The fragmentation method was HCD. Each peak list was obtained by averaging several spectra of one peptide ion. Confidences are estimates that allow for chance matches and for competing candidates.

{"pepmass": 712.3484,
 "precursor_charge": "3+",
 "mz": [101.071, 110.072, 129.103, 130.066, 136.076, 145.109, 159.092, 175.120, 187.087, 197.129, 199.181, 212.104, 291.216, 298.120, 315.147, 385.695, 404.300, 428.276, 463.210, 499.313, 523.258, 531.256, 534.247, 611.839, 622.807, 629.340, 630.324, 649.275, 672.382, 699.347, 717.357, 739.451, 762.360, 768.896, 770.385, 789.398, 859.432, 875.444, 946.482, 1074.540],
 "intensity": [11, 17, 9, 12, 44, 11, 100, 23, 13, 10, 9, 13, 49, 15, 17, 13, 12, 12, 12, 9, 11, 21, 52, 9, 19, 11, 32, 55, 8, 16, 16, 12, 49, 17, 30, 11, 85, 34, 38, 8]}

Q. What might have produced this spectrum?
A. [iTRAQ4plex]-EQEVSAAW[Oxidation]QALLDAC[Carbamidomethyl]AGR
Match probability: 99%

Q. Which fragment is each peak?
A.
101.071: imm Q
145.109: cleaved tag
159.092: imm W
175.120: y1
463.210: y4
531.256: b3
534.247: y5
630.324: b4
649.275: y6
699.347: b5-H2O
717.357: b5
762.360: y7
770.385: b6-H2O
859.432: b7
875.444: y8
946.482: y9
1074.540: y10

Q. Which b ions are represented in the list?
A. b3, b4, b5 and b7.

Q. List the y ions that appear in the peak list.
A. y1, y4, y5, y6, y7, y8, y9 and y10.

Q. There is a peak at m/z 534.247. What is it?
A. The m/z 534.247 peak is y5, meaning the last 5 residues (ACAGR), charge 1+.